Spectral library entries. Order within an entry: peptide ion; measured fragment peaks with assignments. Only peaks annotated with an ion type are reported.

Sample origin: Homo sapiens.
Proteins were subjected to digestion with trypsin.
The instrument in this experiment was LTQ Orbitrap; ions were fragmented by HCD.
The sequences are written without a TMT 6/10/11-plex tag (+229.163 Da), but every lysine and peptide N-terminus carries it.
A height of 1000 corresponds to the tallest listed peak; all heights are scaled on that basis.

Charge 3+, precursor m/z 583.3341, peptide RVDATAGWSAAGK
159.08   90 [int(SA)]
159.09   925 [Imm-W]
216.11   45 [int(GW-CO)]
230.17   1000 [cleaved tag]
244.11   57 [int(GW)]
300.69   309 [b3(2+)]
376.28   343 [y1]
386.27   59 [b1]
386.73   85 [b5(2+)]
422.25   73 [b6(2+)]
433.30   583 [y2]
450.76   249 [b7(2+)]
504.33   578 [y3]
543.80   110 [b8(2+)]
575.37   312 [y4]
578.31   74 [b9-H2O(2+)]
578.81   90 [b9-H2O(2+) M+1]
587.31   127 [b9(2+)]
600.37   114 [b3]
654.38   59 [b4-NH3]
662.40   364 [y5]
744.46   53 [a5]
755.43   74 [b5-NH3]
772.45   56 [b5]
815.49   58 [a6]
826.46   47 [b6-NH3]
843.49   62 [b6]
883.49   92 [b7-NH3]
900.51   338 [b7]
Confidence in the match: 0.99

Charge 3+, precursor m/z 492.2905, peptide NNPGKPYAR
112.09   113 [Imm-R-NH3]
158.09   165 [y1-NH3]
175.12   759 [y1]
229.13   79 [y2-NH3]
230.17   1000 [cleaved tag]
316.22   119 [a1]
332.16   67 [int(PYA)]
344.21   385 [b1]
430.26   182 [a2]
458.26   420 [b2]
485.30   556 [b5(2+)]
489.25   145 [y4-NH3]
506.27   292 [y4]
509.31   305 [y7(2+)]
512.34   116 [int(PGK)]
566.33   95 [y8(2+)]
612.33   90 [b4]
615.35   83 [b7(2+)]
615.85   83 [b7(2+) M+1]
1017.60   109 [y7]
Confidence in the match: 0.99